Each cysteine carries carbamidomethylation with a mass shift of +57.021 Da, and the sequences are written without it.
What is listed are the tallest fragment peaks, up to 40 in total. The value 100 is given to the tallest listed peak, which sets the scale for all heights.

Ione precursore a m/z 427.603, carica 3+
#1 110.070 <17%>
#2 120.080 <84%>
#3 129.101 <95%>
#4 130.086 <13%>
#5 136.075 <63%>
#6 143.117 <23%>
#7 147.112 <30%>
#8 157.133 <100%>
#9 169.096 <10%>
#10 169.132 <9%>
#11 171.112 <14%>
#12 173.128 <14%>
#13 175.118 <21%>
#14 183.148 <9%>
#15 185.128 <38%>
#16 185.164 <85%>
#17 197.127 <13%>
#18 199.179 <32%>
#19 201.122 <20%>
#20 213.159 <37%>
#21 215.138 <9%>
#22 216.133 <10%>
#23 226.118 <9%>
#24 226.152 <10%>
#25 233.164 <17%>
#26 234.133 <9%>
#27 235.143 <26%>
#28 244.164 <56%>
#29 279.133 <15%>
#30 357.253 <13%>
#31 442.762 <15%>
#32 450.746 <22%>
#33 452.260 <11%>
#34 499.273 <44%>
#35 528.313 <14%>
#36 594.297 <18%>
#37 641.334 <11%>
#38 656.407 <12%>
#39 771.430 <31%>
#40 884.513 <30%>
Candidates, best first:
* ALVIIDKVANPK | 99%
Modified residues: none
Formula: C59H105N15O16
Calculated mass: 1279.7864 Da
Bond coverage: 7 of 11
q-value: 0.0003
Order taken from the database: A1-L2, V3-I4, V8-N10
Peak identities:
#1 110.070 <17%> [?]
#2 120.080 <84%> [?]
#3 129.101 <95%> [y1-H2O+]
#4 130.086 <13%> [y1-NH3+]
#5 136.075 <63%> [?]
#6 143.117 <23%> [?]
#7 147.112 <30%> [y1+]
#8 157.133 <100%> [a2+]
#9 169.096 <10%> [?]
#10 169.132 <9%> [?]
#11 171.112 <14%> [?]
#12 173.128 <14%> [?]
#13 175.118 <21%> [?]
#14 183.148 <9%> [?]
#15 185.128 <38%> [b2+]
#16 185.164 <85%> [?]
#17 197.127 <13%> [?]
#18 199.179 <32%> [?]
#19 201.122 <20%> [?]
#20 213.159 <37%> [?]
#21 215.138 <9%> [?]
#22 216.133 <10%> [?]
#23 226.118 <9%> [?]
#24 226.152 <10%> [y2-H2O+]
#25 233.164 <17%> [?]
#26 234.133 <9%> [?]
#27 235.143 <26%> [?]
#28 244.164 <56%> [y2+]
#29 279.133 <15%> [?]
#30 357.253 <13%> [?]
#31 442.762 <15%> [y8++]
#32 450.746 <22%> [?]
#33 452.260 <11%> [?]
#34 499.273 <44%> [?]
#35 528.313 <14%> [y5+]
#36 594.297 <18%> [?]
#37 641.334 <11%> [?]
#38 656.407 <12%> [y6+]
#39 771.430 <31%> [y7+]
#40 884.513 <30%> [y8+]

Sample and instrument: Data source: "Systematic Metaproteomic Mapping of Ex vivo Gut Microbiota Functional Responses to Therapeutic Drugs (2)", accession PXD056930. Recorded for this sample: organism: human gut metagenome; material: feces (ex vivo cultured gut microbiota). Enzyme used for proteolysis: trypsin. Instrument: Orbitrap Exploris 480; fragmentation: HCD.